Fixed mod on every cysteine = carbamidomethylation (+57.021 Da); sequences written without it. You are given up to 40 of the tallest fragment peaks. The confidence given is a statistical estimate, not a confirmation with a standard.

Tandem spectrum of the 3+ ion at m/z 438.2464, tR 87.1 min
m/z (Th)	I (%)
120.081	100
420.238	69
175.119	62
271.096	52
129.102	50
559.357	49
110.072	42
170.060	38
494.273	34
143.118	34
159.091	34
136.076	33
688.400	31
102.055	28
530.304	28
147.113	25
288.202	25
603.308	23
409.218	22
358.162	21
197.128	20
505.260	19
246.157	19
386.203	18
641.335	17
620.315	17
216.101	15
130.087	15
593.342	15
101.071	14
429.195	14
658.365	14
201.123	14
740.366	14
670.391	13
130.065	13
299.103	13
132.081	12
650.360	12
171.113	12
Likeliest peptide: IEDLALQNQIR
Match probability: 0.99
Other contenders: none found
Modifications: none; Precursor error: +2.1 ppm; Backbone bonds with an ion: 5 of 10; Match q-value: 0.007; Taxon: Mus musculus; Residues the ladder does not order: I1-D3, L4-L6, N8-Q9
Explained peaks: y1 175.12; y2 288.20; y4 530.30; y5 658.37; b3 358.16; y5-NH3 641.34; immonium Q 101.07; immonium E 102.06

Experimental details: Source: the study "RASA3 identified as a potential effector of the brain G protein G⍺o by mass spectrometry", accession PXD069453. organism=Mus musculus. Experimental condition: material: whole brain lysate immunoprecipitate; treatment: anti-Gαo IP, GTPγS; dose: 100 µM nucleotide; extract: gel plug in-gel tryptic digest. Protease used: trypsin. Instrument = Q Exactive Plus.